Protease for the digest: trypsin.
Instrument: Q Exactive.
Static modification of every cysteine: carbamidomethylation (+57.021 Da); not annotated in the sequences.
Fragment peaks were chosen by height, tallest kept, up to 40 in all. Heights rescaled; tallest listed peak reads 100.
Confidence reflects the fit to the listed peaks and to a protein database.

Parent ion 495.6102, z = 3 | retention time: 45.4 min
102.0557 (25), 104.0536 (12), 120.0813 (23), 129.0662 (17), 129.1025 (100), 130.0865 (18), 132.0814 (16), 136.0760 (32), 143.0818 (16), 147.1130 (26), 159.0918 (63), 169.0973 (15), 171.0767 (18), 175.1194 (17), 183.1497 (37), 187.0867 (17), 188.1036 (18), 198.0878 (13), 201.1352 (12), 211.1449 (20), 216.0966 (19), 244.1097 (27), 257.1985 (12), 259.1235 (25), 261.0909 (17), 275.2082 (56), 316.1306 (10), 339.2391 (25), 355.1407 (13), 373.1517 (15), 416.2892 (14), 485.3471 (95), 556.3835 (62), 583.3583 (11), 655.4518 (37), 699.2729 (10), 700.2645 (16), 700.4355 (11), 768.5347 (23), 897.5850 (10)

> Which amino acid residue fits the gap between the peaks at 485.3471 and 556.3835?
They sit 71.0364 apart, and that matches alanine (A) (residue mass 71.0371).

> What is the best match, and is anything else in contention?
NTEGWELVAPIKK
Reliability: confident, 99%
Other candidates: none

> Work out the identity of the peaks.
E immonium 102.0557; y1-H2O 129.1025; y1-NH3 130.0865; y1 147.1130; W immonium 159.0918; AP internal 169.0973; PI-CO internal 183.1497; a2 188.1036; b2-H2O 198.0878; PI internal 211.1449; b2 216.0966; GW internal 244.1097; y2-H2O 257.1985; y2 275.2082; WE internal 316.1306; PIK internal 339.2391; EGW-H2O internal 355.1407; EGW internal 373.1517; y4 485.3471; y5 556.3835; y6 655.4518; b6-H2O 699.2729; b6-NH3 700.2645; y7 768.5347; y8 897.5850

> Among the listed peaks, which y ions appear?
y1, y2, y4, y5, y6, y7 and y8.